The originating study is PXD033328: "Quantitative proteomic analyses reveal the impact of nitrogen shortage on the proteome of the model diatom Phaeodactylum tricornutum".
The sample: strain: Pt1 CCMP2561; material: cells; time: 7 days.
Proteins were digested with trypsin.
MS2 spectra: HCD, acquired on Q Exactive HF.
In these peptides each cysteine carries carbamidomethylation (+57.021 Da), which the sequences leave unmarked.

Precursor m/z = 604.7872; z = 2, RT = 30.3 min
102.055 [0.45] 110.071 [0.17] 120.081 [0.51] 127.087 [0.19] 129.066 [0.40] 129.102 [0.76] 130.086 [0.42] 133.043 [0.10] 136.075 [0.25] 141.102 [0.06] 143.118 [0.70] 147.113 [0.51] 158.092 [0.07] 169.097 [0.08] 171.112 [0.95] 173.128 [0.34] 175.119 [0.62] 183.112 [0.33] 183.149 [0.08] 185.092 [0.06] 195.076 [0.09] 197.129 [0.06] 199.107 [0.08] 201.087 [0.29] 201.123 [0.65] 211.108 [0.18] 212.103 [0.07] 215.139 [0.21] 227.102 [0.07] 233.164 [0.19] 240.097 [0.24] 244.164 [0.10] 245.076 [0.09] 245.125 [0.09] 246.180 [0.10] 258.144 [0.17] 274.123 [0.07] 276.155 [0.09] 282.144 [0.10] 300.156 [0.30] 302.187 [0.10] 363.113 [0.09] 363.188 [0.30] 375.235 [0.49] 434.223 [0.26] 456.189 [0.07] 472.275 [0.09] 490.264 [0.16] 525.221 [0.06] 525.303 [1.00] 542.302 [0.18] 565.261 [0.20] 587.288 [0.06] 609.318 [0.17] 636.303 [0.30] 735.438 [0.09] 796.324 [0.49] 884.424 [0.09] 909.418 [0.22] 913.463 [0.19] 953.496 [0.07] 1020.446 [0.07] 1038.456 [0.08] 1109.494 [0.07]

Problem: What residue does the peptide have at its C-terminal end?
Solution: Lysine, i.e. K.

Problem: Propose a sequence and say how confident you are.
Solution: VAELCAMASEK
Confidence: near certain, 99%

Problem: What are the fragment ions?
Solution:
mz,ion
147.113,y1 +K
276.155,y2 +E
363.188,y3 +S
434.223,y4 +A
565.261,y5 +M
636.303,y6 +A
796.324,y7 +C
909.418,y8 +L
1038.456,y9 +E
1109.494,y10 +A
171.112,b2 +VA
300.156,b3 +E
129.102,y1-H2O
130.086,y1-NH3
258.144,y2-H2O
1020.446,y9-H2O
282.144,b3-H2O
143.118,a2
274.123,int AMA
363.113,int CAM
102.055,imm E
133.043,imm C(cam)